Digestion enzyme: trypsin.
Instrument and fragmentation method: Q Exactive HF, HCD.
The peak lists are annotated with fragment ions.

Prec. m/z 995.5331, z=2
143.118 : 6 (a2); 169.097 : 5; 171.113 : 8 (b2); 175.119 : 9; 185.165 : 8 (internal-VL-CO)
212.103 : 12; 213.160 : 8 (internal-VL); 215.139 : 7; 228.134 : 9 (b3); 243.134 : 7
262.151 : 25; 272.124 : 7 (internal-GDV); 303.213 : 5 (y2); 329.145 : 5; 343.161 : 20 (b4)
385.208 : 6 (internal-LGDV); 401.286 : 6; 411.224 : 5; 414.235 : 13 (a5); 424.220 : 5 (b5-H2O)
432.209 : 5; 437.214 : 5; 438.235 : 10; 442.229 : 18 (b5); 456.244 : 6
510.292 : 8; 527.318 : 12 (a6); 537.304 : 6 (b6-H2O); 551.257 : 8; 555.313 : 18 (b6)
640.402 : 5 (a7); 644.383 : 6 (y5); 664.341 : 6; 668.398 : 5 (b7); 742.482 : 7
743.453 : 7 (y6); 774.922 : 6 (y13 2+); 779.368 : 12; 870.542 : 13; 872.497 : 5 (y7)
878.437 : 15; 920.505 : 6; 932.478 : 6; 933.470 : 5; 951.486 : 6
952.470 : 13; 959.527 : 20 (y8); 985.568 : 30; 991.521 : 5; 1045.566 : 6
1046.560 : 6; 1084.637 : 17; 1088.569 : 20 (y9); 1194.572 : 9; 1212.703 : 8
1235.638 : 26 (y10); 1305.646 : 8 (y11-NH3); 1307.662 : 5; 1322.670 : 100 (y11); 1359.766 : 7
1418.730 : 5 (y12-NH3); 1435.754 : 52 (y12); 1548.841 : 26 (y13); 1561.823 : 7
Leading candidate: GLGDVLISFESEVNNIRK
Certainty: confident, 99%
Next best: none in contention
PTMs: none
Elemental formula: C87H144N24O29
Mass error: -0.7 ppm
Bonds covered: 13 of 17
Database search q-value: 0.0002
Neutral mass: 1989.052 Da
Stretches of unproven order: G1-L2, N14-I16, R17-K18